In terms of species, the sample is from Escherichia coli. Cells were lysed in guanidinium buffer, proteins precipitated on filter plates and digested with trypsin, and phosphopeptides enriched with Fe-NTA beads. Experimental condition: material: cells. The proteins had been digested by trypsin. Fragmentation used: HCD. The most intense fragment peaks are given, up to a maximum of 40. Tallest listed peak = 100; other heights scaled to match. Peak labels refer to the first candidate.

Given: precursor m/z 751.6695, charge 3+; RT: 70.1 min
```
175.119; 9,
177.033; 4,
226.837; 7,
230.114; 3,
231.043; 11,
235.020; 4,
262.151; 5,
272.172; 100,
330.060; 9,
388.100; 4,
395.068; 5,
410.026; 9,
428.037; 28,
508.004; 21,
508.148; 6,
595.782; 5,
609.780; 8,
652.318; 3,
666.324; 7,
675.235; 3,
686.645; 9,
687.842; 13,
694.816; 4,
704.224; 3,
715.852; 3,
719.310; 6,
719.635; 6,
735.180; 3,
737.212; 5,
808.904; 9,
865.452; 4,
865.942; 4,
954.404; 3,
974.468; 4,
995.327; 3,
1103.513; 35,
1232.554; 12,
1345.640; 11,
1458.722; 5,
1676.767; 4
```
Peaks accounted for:
  175.119 y1
  272.172 y2
  687.842 y12(2+)
  808.904 y14(2+)
  865.452 y15(2+)
Best match: C[Glutathione]DILEPGTLQGYDRDPR
Confidence: about even
Other contenders: none in contention